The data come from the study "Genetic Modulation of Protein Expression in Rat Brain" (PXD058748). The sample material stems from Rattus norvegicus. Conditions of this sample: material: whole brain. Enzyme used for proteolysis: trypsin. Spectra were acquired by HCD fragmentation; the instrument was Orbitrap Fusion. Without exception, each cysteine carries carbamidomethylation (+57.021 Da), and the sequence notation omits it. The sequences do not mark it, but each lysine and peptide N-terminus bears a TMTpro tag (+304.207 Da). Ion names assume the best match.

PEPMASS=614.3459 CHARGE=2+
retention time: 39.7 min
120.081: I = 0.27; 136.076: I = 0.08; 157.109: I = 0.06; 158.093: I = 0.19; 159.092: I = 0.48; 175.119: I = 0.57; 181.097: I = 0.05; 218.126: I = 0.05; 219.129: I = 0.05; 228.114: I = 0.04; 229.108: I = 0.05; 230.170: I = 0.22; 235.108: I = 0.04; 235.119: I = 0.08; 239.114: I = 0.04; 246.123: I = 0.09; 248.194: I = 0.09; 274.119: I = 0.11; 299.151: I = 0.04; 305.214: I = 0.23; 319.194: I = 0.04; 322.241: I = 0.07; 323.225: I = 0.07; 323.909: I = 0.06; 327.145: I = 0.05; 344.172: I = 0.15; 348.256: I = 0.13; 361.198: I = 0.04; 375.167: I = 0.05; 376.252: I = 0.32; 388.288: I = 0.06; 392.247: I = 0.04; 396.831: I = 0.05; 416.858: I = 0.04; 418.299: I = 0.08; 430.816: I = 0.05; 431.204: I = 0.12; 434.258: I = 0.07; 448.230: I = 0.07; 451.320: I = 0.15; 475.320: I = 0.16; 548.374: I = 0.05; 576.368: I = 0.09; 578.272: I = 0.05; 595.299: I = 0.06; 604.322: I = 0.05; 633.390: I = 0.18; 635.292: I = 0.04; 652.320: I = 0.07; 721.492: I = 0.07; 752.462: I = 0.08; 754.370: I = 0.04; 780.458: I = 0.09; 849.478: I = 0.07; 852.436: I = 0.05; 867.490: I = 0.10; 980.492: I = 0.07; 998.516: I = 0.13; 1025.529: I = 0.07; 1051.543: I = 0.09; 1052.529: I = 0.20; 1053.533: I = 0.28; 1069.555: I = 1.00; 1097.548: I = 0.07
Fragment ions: immonium F (120.081) | y1-H2O (157.109) | y1-NH3 (158.093) | immonium W (159.092) | y1 (175.119) | internal-FS (235.108) | internal-SW-CO (246.123) | internal-SW (274.119) | tag ion (305.214) | y2-NH3 (344.172) | a1 (348.256) | y2 (361.198) | b1 (376.252) | y3-NH3 (431.204) | y3 (448.230) | b2 (475.320) | a3 (548.374) | b3 (576.368) | y4-NH3 (578.272) | y4 (595.299) | b4 (633.390) | y5-NH3 (635.292) | y5 (652.320) | a5 (752.462) | b5 (780.458) | b6-H2O (849.478) | y7 (852.436) | b6 (867.490)
Peptide call: AVTGFSWR
Conf.: 99%
Calculated mass: 1226.6732 Da
Mass error: +3.3 ppm
Share of listed intensity explained: 52%
Cleavages seen: 7 of 7
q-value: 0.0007
Neutral mass: 1226.677 Da